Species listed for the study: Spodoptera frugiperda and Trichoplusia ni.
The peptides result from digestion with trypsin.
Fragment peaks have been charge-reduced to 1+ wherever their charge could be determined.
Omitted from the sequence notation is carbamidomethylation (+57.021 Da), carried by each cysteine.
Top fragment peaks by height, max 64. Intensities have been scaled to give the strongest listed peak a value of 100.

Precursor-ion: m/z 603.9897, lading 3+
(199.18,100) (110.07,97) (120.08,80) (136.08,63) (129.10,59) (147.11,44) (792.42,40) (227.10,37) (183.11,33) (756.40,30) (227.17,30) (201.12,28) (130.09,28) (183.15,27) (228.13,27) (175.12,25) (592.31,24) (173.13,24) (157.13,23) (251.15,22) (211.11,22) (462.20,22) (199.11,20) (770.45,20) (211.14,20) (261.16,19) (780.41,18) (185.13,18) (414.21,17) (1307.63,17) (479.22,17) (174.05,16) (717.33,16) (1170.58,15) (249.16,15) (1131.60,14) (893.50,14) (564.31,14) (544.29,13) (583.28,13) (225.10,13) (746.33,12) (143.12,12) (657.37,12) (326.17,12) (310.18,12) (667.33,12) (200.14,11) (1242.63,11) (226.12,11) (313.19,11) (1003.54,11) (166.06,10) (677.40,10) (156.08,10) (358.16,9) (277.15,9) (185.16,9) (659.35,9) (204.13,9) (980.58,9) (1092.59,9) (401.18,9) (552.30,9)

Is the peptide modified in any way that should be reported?
Yep: dioxidation on W12.

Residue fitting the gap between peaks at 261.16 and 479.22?
A difference of 218.06 is observed; it matches tryptophan (W) with dioxidation, residue mass 218.07.

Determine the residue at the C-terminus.
Lysine, symbol K.

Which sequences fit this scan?
LLYLHSYQSLLW(diox)NK
Confidence in the match: 0.90

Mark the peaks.
110.07: imm(H), 129.10: y(1)-H2O+, 130.09: y(1)-NH3+, 136.08: imm(Y), 147.11: y(1)+, 199.18: a(2)+, 227.17: b(2)+, 261.16: y(2)+, 414.21: int YLH, 462.20: y(3)-NH3+, 479.22: y(3)+, 592.31: y(4)+, 657.37: b(11)-H2O++, 792.42: y(6)+, 1170.58: y(9)+, 1307.63: y(10)+

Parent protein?
SFRICE_003099 (SFRICE_003099, A0A2H1V0S4, Spodoptera frugiperda), residues 445 to 458 (not unique: other genes encoding it, 1).

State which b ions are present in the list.
b2.